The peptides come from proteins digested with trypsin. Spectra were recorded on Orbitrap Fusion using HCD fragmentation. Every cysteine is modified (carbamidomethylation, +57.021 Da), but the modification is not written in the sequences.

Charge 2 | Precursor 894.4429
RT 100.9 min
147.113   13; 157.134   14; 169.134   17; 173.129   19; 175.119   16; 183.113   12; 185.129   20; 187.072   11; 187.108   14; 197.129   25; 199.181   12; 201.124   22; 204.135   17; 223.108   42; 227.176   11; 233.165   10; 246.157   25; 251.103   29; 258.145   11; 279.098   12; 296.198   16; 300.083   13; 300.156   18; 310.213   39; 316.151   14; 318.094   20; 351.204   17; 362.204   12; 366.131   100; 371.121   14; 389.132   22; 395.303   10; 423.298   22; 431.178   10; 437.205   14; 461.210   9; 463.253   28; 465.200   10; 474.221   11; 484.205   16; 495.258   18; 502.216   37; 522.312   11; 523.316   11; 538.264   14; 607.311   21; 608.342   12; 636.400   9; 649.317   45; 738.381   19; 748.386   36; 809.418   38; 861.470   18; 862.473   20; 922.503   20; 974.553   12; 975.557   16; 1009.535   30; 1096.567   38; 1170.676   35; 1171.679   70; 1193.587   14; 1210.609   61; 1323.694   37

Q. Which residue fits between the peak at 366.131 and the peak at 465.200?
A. The spacing of 99.069 matches valine (V), whose residue mass is 99.068.

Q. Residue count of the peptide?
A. Length: 16 residues.

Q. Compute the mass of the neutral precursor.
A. Neutral mass = 2 × (m/z − 1.00728) = 1786.871 Da.

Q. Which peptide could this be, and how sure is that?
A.
- SYDVLNSSIASIYEAR: 0.99

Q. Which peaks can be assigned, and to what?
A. 175.119 is y1; 223.108 is a2; 246.157 is y2; 251.103 is b2; 366.131 is b3; 437.205 is a4; 465.200 is b4; 538.264 is y4; 738.381 is y6; 809.418 is y7; 922.503 is y8; 1009.535 is y9; 1096.567 is y10; 1193.587 is y11-NH3; 1210.609 is y11; 1323.694 is y12

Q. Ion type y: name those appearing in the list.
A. y1, y2, y4, y6, y7, y8, y9, y10, y11 and y12.

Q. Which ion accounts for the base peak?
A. m/z 366.131 is due to b3, that is, the first 3 residues (SYD), charge 1+.

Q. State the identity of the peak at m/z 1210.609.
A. At m/z 1210.609: y11, corresponding to the last 11 residues (NSSIASIYEAR), charge 1+.

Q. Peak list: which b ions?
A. b2, b3 and b4.